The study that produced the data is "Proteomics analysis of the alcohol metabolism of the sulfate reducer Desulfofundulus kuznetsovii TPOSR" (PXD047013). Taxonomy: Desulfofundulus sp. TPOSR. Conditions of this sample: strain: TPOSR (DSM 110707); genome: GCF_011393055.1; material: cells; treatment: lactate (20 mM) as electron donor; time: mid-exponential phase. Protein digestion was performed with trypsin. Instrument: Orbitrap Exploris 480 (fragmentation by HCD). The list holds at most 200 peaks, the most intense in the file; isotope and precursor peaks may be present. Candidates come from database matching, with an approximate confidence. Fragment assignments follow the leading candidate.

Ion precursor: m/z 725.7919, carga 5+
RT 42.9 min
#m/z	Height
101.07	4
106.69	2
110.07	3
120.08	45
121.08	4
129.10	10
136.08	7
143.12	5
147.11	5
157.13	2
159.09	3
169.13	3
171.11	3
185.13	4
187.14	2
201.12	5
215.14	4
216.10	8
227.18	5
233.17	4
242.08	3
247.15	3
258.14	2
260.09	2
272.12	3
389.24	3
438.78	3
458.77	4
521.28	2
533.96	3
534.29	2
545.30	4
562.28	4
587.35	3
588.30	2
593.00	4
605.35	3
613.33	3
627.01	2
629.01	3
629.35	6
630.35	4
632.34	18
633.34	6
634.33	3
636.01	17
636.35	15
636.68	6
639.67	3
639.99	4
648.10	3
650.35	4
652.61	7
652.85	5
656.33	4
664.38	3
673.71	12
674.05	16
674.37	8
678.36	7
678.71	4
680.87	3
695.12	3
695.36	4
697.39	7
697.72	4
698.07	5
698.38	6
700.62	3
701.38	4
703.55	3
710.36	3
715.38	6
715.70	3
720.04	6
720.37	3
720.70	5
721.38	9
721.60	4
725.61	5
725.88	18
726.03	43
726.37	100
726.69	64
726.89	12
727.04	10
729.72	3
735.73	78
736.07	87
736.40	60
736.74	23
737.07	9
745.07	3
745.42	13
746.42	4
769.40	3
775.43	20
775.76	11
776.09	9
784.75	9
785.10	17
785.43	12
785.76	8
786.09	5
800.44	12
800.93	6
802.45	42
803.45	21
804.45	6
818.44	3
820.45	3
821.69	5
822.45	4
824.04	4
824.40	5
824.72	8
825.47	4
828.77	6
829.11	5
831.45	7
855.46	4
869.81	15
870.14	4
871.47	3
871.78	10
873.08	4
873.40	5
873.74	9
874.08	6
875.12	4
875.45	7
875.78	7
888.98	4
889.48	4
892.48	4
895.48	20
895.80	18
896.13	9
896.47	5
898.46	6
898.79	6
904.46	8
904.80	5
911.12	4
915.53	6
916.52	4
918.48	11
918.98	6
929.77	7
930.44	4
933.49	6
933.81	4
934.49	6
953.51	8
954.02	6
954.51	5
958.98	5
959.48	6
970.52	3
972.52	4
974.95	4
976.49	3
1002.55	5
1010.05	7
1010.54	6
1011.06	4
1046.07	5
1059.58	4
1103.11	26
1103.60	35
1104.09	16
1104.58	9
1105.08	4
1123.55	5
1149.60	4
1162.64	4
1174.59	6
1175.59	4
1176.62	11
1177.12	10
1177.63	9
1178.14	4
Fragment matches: 147.11: y1, 545.30: y5, 632.34: y6, 745.42: y7, 802.45: y8, 915.53: y9, 1002.55: y10, 1174.59: y12, 389.24: b7(2+), 438.78: b8(2+), 775.43: b13(2+), 888.98: b15(2+), 593.00: b15(3+), 953.51: b16(2+), 636.01: b16(3+), 1010.05: b17(2+), 673.71: b17(3+), 697.39: b18(3+), 1103.11: b19(2+), 735.73: b19(3+), 1176.62: b20(2+), 784.75: b20(3+), 875.12: b23(3+), 129.10: y1-18, 201.12: y2-17, 143.12: AV-28 internal, 157.13: IA-28 internal, 171.11: AV internal, 185.13: IA internal, 216.10: SQ internal, 227.18: IL internal, 242.08: GDS-18 internal, 247.15: FV internal, 260.09: GDS internal, 272.12: VGD internal, 101.07: imm(Q), 110.07: imm(H), 120.08: imm(F), 136.08: imm(Y), 121.08: imm(F)+i, 633.34: y6+i, 636.35: b16(3+)+i, 636.68: b16(3+)+2i, 674.05: b17(3+)+i, 697.72: b18(3+)+i, 736.07: b19(3+)+i, 736.40: b19(3+)+2i, 736.74: b19(3+)+3i, 803.45: y8+i, 804.45: y8+2i, 875.45: b23(3+)+i, 916.52: y9+i, 1175.59: y12+i, 1177.12: b20(2+)+i
Likeliest peptide: RAVILSHVYQRPEVQEIADFVGDSLGLSQQAAK - 90%
Calculated monoisotopic mass: 3623.9060 Da
Intensity explained: 42%
Bonds covered: 17 of 32